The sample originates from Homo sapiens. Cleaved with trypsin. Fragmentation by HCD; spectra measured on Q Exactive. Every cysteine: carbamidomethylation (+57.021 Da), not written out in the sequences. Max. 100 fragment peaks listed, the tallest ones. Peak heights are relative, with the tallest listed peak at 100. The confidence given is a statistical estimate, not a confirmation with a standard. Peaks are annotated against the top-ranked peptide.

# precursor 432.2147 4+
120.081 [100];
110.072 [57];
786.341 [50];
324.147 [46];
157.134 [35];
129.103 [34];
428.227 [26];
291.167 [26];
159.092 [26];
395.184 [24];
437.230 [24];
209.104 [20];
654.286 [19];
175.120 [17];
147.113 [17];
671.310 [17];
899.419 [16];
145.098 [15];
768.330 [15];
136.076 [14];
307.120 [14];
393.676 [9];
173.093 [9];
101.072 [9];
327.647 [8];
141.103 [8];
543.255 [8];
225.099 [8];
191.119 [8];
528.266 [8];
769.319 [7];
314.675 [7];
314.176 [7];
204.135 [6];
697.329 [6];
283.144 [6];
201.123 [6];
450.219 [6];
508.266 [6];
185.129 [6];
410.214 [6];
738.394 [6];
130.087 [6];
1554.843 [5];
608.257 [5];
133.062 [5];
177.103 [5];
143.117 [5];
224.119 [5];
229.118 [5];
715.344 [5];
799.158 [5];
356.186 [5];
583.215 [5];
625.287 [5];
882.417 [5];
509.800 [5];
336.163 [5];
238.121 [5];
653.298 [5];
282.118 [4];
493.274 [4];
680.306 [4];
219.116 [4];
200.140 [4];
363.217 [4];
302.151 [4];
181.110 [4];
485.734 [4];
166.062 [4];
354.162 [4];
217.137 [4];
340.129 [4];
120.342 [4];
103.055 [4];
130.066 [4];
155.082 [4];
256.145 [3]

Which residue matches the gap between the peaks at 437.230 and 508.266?
Between the peaks lies a gap of 71.036, matching alanine (A), for which the residue mass is 71.037.

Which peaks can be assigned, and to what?
101.072 (imm(Q)); 110.072 (imm(H)); 120.081 (imm(F)); 129.103 (y1-H2O); 130.087 (y1-NH3); 145.098 (int. TA-CO); 147.113 (y1); 155.082 (int. TA-H2O); 157.134 (int. AL-CO); 159.092 (imm(W)); 173.093 (int. TA); 181.110 (int. HA-CO); 185.129 (int. AL); 201.123 (int. LD-CO); 204.135 (y2); 209.104 (int. HA); 219.116 (b3++); 225.099 (int. HS); 229.118 (int. LD); 282.118 (int. HSG); 291.167 (y3); 324.147 (int. WH); 327.647 (y6-NH3++); 336.163 (y6++); 340.129 (int. DHS); 393.676 (y7++); 395.184 (int. WHA); 410.214 (y4-H2O); 428.227 (y4); 437.230 (b3); 450.219 (y8++); 485.734 (y9++); 508.266 (b4); 528.266 (b9++); 543.255 (y5); 653.298 (y6-H2O); 654.286 (y6-NH3); 671.310 (y6); 768.330 (y7-H2O); 769.319 (y7-NH3); 786.341 (y7); 899.419 (y8)

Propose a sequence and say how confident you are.
1. IWHAFTALDQDHSGK: 0.99

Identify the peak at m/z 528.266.
Ion: b9++. m/z: 528.266. Corresponds to the first 9 residues (IWHAFTALD), charge 2+.

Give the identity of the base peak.
The signal at m/z 120.081 corresponds to imm(F), namely the immonium ion of phenylalanine.

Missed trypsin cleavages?
No missed cleavages.